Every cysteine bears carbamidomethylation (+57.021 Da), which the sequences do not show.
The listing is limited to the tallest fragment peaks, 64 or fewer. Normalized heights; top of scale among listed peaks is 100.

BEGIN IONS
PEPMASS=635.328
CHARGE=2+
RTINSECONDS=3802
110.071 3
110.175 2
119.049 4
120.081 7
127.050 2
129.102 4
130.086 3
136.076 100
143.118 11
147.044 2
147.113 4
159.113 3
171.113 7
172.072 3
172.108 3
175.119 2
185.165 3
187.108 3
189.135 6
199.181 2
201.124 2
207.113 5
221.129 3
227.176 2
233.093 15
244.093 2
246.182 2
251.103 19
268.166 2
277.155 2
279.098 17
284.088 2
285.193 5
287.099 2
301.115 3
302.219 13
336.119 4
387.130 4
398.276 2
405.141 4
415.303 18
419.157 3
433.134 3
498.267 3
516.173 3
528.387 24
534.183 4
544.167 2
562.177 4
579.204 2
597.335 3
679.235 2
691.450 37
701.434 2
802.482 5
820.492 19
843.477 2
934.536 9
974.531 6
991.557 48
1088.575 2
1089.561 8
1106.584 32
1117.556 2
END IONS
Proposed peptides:
#1 YDGNEYLILR(+14.02): 90%
PTMs: methylation on R10
Elemental formula: C58H88N14O18
Calculated monoisotopic mass: 1268.6401 Da
Intensity explained: 77%
Protein: Co-chaperonin GroES (groES, A0A857DJ27)
Protein positions: 76-85
Precursor neutral mass: 1268.641 Da
Residues whose order the peaks leave open: none
Peak annotations:
immonium Y: 136.076
int(GN): 172.072
y1-NH3+: 172.108
y1+: 189.135
int(LI-CO): 199.181
int(LI): 227.176
int(NE): 244.093
a2+: 251.103
int(YL): 277.155
b2+: 279.098
y2-NH3+: 285.193
int(DGN): 287.099
int(GNE): 301.115
y2+: 302.219
b3+: 336.119
y3-NH3+: 398.276
y3+: 415.303
b4-NH3+: 433.134
y4+: 528.387
b5-NH3+: 562.177
b5+: 579.204
y5+: 691.450
y6-H2O+: 802.482
y6+: 820.492
y7+: 934.536
y8-NH3+: 974.531
y8+: 991.557
y9-H2O+: 1088.575
y9-NH3+: 1089.561
y9+: 1106.584

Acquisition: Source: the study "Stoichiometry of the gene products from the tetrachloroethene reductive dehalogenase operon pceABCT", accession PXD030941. Species: Dehalobacter restrictus. Proteolytic enzyme: trypsin. Acquisition details: instrument Orbitrap Exploris 480, fragmentation HCD.